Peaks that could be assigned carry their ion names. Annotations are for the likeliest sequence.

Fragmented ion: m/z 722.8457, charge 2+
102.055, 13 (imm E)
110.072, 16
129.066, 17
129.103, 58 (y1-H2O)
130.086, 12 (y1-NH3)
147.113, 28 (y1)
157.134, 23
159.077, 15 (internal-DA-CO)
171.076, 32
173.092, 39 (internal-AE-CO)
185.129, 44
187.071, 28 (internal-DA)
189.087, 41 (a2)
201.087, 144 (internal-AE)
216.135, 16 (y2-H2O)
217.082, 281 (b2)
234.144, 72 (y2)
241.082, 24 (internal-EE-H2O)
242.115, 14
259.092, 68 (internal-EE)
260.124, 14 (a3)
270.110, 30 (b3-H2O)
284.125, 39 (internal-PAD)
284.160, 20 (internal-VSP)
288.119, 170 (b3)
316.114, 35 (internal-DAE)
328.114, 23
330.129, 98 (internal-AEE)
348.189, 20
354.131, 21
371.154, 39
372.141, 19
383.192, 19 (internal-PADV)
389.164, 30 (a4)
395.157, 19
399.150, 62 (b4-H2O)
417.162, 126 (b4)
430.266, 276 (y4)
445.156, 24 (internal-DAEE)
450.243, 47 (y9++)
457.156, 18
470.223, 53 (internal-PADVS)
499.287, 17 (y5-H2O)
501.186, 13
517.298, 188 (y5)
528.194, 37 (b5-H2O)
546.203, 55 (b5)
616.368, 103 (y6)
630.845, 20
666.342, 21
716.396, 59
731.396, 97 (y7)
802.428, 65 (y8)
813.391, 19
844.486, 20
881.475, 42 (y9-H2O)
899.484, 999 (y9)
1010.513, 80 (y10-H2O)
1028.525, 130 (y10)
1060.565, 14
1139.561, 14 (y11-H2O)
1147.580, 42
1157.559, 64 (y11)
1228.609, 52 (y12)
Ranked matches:
- TDAEEPADVSPVSK (prob. 0.99)
Modifications: none
Error: +2.7 ppm
Matched intensity: 88%
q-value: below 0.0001
Species: Sordaria macrospora
Specificity: one end was not made by the enzyme
Order not fixed by the main ion series: T1-D2, P11-V12

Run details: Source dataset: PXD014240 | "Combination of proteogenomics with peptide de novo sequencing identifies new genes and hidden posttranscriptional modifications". The sample derives from Sordaria macrospora. Sample conditions: strain: R19027 (wild type); genotype: wild type; genome: PRJNA391581; material: mycelium; time: 7 days; medium: BMM liquid medium; method: trypsin digestion, pH 8. The protease used was trypsin.